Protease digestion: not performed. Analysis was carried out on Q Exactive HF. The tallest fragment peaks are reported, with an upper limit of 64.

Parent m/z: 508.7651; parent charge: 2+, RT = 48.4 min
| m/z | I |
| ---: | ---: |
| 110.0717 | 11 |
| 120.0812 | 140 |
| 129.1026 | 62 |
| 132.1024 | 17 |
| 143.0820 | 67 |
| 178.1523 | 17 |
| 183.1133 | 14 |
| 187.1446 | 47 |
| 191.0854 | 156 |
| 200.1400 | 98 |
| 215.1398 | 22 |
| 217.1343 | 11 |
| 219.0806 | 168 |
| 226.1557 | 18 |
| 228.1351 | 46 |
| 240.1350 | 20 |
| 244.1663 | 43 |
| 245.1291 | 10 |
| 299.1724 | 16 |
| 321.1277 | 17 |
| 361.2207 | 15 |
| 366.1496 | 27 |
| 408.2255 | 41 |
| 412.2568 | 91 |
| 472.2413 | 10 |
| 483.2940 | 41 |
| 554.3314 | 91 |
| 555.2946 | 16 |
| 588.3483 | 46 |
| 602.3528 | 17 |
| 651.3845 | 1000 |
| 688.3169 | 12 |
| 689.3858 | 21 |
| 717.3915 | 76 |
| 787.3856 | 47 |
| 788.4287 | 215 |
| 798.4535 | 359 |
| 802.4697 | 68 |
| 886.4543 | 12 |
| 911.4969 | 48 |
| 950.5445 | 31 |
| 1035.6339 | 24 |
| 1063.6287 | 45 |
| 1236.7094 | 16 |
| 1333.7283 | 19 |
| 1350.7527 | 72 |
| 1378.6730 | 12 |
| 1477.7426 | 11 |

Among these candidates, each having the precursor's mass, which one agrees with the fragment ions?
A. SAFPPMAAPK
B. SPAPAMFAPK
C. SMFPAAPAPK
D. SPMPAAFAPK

Answer C: SMFPAAPAPK. b and y ions that find a matching peak: 1 for A, 1 for B, 8 for C and 1 for D.

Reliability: 99%
Fragment assignments: 244.17 y2, 412.26 y4, 483.29 y5, 554.33 y6, 651.38 y7, 798.45 y8, 219.08 b2, 366.15 b3, 129.10 y1-H2O, 226.16 y2-H2O, 191.09 a2, 143.08 int. AA, 217.13 int. FP-CO, 240.14 int. PAA, 245.13 int. FP, 408.23 int. PAAPA, 120.08 imm. F